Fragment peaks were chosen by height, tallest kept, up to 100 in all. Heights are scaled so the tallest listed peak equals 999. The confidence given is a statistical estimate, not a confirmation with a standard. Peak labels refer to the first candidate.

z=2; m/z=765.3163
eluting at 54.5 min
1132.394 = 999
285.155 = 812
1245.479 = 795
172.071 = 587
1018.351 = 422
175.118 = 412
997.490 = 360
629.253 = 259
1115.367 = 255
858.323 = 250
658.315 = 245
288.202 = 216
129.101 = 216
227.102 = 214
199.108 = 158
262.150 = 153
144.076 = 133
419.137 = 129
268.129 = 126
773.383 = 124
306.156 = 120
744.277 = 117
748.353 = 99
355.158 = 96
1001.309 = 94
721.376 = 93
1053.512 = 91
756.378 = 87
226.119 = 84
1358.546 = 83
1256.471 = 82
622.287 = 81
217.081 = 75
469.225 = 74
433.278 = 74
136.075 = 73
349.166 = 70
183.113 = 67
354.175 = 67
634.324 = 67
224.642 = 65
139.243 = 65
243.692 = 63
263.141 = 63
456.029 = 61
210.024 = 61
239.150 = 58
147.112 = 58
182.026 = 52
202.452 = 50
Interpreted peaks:
136.075 → immonium Y
144.076 → a2
172.071 → b2
175.118 → y1
268.129 → b3-NH3
285.155 → b3
306.156 → y2
469.225 → y3
629.253 → y4
744.277 → y5
858.323 → y6
1018.351 → y7
1115.367 → y8-NH3
1132.394 → y8
1245.479 → y9
Shortlist:
* NGLLNC(+57.02)NDC(+57.02)YMR, 99%
PTMs: carbamidomethylation on C6 and carbamidomethylation on C9 | Monoisotopic mass: 1528.6221 Da | Precursor mass error: -2.7 ppm | Share of listed intensity explained: 59% | From protein: LIM and calponin homology domains-containing protein 1 (LIMCH1, Q9UPQ0) | Residues: 1062-1073 | Species: Homo sapiens | Residues whose order the peaks leave open: N1-G2

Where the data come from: Organism of origin: Homo sapiens. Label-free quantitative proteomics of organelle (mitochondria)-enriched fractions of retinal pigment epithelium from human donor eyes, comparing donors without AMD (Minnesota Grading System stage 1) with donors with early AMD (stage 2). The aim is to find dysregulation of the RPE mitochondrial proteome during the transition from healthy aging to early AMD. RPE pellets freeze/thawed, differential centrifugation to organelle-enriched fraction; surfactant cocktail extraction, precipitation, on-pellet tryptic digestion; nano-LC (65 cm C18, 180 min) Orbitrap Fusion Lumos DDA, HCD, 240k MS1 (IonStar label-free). Conditions of this sample: material: retinal pigment epithelium, organelle-enriched fraction; clinical group: early AMD (Minnesota Grading System stage 2). Digestion enzyme: trypsin. The spectra were recorded on Orbitrap Fusion Lumos.